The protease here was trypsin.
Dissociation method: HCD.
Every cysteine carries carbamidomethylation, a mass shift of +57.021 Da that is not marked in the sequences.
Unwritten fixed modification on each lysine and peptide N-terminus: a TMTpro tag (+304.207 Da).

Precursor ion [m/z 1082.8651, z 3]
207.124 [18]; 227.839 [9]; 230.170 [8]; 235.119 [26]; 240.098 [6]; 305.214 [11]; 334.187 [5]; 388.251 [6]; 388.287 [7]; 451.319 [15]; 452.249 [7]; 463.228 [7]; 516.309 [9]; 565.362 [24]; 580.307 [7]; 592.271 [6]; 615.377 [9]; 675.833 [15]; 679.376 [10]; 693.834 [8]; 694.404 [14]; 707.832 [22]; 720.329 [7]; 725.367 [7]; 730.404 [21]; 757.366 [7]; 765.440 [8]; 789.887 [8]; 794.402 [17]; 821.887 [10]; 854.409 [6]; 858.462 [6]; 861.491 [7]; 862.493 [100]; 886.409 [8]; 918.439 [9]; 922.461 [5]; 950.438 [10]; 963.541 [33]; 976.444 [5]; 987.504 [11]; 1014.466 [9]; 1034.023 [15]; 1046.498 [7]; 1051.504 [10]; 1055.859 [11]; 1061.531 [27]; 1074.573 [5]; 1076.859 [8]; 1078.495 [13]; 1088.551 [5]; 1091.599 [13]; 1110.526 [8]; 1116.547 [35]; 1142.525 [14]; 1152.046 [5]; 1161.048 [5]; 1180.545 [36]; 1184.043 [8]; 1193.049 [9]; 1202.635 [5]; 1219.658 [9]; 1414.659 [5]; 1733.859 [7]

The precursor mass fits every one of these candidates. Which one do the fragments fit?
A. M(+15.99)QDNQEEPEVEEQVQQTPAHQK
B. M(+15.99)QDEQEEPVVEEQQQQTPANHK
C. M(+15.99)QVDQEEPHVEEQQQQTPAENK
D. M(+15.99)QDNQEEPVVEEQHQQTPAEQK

C fits best. Matched b and y ion counts: 3 for A, 3 for B, 27 for C and 3 for D.

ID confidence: firm, 99%
Peak labels:
mz,ion
207.124,internal PH-CO
235.119,internal PH
305.214,intact tag
334.187,internal PHV
451.319,y1
452.249,b1
463.228,internal EPHV
516.309,b2-CH4SO
565.362,y2
580.307,b2
592.271,internal PHVEE
615.377,b3-CH4SO
679.376,b3
694.404,y3
707.832,b9++
720.329,internal PHVEEQ
730.404,b4-CH4SO
757.366,b10++
765.440,y4
794.402,b4
821.887,b11++
858.462,b5-CH4SO
862.493,y5
886.409,b12++
922.461,b5
950.438,b13++
963.541,y6
987.504,b6-CH4SO
1014.466,b14++
1034.023,y15++
1051.504,b6
1061.531,p-CH4SO+++
1074.573,y7-NH3
1076.859,p-H2O+++
1078.495,b15++
1091.599,y7
1116.547,b7-CH4SO
1142.525,b16++
1180.545,b7
1184.043,b17-H2O++
1193.049,b17++
1202.635,y8-NH3
1219.658,y8
1414.659,b9
1733.859,y12